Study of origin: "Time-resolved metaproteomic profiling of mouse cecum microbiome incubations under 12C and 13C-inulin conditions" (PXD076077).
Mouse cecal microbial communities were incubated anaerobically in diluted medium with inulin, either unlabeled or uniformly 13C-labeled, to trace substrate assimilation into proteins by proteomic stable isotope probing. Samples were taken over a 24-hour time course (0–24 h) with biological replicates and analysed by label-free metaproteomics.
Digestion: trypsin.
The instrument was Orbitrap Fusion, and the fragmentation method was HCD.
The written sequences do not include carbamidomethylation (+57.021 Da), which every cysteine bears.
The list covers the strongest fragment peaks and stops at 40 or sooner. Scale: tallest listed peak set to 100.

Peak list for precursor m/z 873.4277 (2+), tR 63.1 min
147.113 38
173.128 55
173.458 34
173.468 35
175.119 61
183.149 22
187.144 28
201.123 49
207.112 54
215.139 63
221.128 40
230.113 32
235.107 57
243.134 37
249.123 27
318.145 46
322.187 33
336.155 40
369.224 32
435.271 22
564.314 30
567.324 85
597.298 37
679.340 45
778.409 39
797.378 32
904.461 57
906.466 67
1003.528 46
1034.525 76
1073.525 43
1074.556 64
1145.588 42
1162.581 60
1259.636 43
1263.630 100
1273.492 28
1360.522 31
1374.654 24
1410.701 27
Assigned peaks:
  175.119 y1 +R
  322.187 y2 +F
  435.271 y3 +I
  564.314 y4 +E
  679.340 y5 +D
  778.409 y6 +V
  906.466 y7 +Q
  1034.525 y8 +Q
  1162.581 y9 +Q
  1263.630 y10 +T
  1410.701 y11 +F
  235.107 b2 +YA
  336.155 b3 +T
  318.145 b3-H2O
  207.112 a2
  215.139 int. EI-CO
  221.128 int. TF-CO
  230.113 int. TQ
  243.134 int. EI
  249.123 int. TF
Proposed peptide: YATFTQQQVDEIFR
Confidence: 99%
Elemental formula: C79H116N20O25
Calculated monoisotopic mass: 1744.8420 Da
Error: -0.7 ppm
Matched intensity: 54%
Bond coverage: 12 of 13
Measured neutral mass: 1744.841 Da
Stretches of unproven order: Y1-A2